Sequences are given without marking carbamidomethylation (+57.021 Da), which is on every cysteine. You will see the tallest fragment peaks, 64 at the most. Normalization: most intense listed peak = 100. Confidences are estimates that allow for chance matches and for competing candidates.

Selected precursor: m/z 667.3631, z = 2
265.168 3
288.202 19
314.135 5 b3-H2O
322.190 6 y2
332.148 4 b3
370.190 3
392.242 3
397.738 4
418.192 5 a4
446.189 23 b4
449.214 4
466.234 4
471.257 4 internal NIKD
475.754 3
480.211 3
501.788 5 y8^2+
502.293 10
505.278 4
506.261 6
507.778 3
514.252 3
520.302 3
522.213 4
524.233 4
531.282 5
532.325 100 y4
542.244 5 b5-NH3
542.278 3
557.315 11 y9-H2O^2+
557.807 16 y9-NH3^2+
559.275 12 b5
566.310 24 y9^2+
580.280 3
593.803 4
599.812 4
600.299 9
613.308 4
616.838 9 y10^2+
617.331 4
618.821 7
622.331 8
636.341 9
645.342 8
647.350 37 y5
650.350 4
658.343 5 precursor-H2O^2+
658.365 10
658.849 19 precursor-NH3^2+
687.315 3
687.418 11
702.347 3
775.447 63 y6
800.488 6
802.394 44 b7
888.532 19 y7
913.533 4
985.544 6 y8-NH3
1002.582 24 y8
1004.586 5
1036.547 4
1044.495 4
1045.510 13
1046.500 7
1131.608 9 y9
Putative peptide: TTENIKDPLFR (firm)
Calculated mass: 1332.7038 Da | Precursor mass error: +5.9 ppm | Explained intensity: 66% | Backbone bonds with an ion: 8 of 10 | Measured neutral mass: 1332.712 Da

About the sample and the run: The material is from Adineta vaga. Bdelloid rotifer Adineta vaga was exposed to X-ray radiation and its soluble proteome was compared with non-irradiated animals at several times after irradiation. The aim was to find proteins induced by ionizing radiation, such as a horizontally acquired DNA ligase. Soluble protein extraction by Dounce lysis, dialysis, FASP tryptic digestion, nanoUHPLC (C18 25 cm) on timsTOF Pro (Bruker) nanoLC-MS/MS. Sample conditions: material: whole animal soluble protein extract. The protein sample was treated with trypsin for digestion. The measurements were made on timsTOF Pro.